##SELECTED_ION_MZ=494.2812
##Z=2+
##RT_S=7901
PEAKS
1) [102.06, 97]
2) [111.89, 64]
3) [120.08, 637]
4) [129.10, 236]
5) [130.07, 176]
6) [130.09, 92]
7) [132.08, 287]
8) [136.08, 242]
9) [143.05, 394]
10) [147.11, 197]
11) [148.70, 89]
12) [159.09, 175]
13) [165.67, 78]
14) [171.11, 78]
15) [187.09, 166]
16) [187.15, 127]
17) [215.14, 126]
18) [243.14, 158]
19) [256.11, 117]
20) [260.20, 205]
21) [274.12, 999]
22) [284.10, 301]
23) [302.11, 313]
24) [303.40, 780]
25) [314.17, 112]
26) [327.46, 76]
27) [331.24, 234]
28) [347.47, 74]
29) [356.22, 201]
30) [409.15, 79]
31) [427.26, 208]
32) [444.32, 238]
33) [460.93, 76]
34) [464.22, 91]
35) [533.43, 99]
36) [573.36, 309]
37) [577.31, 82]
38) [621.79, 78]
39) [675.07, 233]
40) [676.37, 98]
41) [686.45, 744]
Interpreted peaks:
147.11	y1
260.20	y2
331.24	y3
444.32	y4
573.36	y5
686.45	y6
302.11	b2
129.10	y1-H2O
130.09	y1-NH3
284.10	b2-H2O
274.12	a2
215.14	int(LE-CO)
243.14	int(LE)
314.17	int(ELA)
356.22	int(LEL)
427.26	int(LELA)
102.06	imm(E)
159.09	imm(W)
Candidates:
1) DWLELALK, 0.99
Theoretical neutral mass: 986.5437 Da | Explained intensity: 54% | Bond coverage: 6 of 7 | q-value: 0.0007 | Protein's organism: Drosophila melanogaster | Order not shown by the fragments: D1-W2

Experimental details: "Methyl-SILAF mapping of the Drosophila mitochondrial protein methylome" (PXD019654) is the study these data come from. Sample organism: Drosophila melanogaster. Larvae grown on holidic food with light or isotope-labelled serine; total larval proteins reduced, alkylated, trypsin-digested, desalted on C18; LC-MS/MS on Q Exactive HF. The proteins were cleaved with trypsin. Fragmentation used: HCD.